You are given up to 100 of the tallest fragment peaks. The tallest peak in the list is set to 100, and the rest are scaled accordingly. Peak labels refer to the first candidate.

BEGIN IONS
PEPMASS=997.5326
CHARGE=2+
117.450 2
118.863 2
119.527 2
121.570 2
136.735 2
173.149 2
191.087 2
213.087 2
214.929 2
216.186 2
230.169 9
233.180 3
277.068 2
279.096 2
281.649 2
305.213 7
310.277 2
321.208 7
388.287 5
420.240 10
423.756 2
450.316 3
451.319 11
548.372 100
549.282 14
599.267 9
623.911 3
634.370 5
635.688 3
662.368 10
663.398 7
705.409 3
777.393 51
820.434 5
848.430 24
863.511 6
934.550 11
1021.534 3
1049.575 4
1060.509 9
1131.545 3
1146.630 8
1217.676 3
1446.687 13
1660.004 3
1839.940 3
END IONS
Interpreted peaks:
451.319  y1 +K(tmtpro)
548.372  y2 +P
663.398  y3 +D
863.511  y5 +SL
934.550  y6 +A
1049.575  y7 +N(deam)
1146.630  y8 +P
1217.676  y9 +A
420.240  b1 +(tmtpro)-D
549.282  b2 +E
662.368  b3 +I
777.393  b4 +D
848.430  b5 +A
1060.509  b7 +PN(deam)
1131.545  b8 +A
1446.687  b11 +SLD
634.370  a3
820.434  a5
213.087  internal PN(deam)
599.267  internal PN(deam)ASLD
305.213  cleaved tag
Rank 1: (tmtpro)-DEIDAPN(deam)ASLDPK(tmtpro)
P(correct): 99%
Modified residues: a TMTpro tag on the N-terminus, deamidation on N7 and a TMTpro tag on K13; Chemical formula: C74[13C]14H142N16[15N]4O31; Calculated mass: 1993.0501 Da; Precursor mass error: +0.3 ppm; Explained intensity: 81%; Backbone bonds with an ion: 11 of 12; From protein: Titin (Ttn, A2ASS6); Protein positions: 26489-26501; Neutral mass: 1993.051 Da

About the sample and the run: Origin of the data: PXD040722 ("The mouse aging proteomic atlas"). The biological source of the sample is Mus musculus. Sample conditions: strain: C57BL/6J; genotype: wild type; mixed in run: ages 6, 15, 24 and 30 months. Peptides were generated by digestion with trypsin. Measurements were performed with Orbitrap Fusion Lumos as the instrument.